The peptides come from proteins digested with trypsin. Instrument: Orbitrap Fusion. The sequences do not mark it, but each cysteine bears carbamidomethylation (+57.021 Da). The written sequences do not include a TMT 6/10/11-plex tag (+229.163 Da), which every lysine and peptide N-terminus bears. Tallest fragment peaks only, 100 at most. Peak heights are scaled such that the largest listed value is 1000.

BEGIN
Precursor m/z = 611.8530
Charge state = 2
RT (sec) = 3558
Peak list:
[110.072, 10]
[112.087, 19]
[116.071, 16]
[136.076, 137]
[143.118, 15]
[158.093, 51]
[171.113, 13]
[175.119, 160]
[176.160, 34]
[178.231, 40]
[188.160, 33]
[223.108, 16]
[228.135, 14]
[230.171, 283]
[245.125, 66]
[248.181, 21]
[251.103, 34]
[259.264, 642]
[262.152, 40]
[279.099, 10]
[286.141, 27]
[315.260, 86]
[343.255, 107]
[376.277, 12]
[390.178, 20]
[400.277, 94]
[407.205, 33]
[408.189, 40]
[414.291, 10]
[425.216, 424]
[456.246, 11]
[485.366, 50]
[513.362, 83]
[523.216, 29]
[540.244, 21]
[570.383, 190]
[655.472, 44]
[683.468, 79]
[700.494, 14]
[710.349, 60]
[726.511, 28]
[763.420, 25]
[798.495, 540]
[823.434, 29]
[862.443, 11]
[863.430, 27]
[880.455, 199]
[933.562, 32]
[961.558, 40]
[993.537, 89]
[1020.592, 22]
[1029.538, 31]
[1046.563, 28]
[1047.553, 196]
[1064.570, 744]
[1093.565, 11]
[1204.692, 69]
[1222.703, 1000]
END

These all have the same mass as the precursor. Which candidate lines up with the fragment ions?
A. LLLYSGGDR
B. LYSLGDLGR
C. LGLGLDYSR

C fits best. The b and y ion matches total 4 for A, 3 for B and 14 for C.

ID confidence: 99%
Peak assignments:
m/z 112.087: R-NH3 immonium
m/z 136.076: Y immonium
m/z 143.118: int GL-CO
m/z 158.093: y1-NH3
m/z 171.113: int GL
m/z 175.119: y1
m/z 223.108: int YS-CO
m/z 228.135: int GLG
m/z 230.171: tag ion
m/z 245.125: y2-NH3
m/z 251.103: int YS
m/z 262.152: y2
m/z 279.099: int DY
m/z 286.141: int GLD
m/z 315.260: a1
m/z 343.255: b1
m/z 400.277: b2
m/z 407.205: y3-H2O
m/z 408.189: y3-NH3
m/z 425.216: y3
m/z 485.366: a3
m/z 513.362: b3
m/z 523.216: y4-NH3
m/z 540.244: y4
m/z 570.383: b4
m/z 655.472: a5
m/z 683.468: b5
m/z 710.349: y6
m/z 798.495: b6
m/z 823.434: y7
m/z 862.443: y8-H2O
m/z 863.430: y8-NH3
m/z 880.455: y8
m/z 933.562: a7
m/z 961.558: b7
m/z 1222.703: prec